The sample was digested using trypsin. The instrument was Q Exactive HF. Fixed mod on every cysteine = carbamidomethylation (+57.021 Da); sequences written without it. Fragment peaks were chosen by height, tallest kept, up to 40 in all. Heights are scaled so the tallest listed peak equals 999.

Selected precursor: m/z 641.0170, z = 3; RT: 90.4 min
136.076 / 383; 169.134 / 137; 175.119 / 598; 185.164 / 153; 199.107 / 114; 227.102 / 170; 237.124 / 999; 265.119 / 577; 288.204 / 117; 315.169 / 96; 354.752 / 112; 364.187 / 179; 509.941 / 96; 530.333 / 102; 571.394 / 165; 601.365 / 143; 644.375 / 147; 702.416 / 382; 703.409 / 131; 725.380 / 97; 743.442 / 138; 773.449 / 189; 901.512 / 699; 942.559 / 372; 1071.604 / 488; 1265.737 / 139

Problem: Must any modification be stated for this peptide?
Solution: No, none to report.

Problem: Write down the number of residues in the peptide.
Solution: 20 residues long.

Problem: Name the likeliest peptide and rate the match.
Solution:
* TYVVTGAASGIGAATAELLR 0.99

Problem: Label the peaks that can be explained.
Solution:
imm Y	136.076
y1	175.119
a2	237.124
b2	265.119
y2	288.204
internal SGIG	315.169
b3	364.187
y4	530.333
y5	601.365
y6	702.416
y7	773.449
y9	901.512
y11	1071.604

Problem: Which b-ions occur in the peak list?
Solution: b2 and b3.

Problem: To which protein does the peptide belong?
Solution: SDR family oxidoreductase (F6W70_16630, A0AAD3ZXS6, Microbacterium maritypicum), residues 4 to 23 (other genes whose proteins hold it: 1).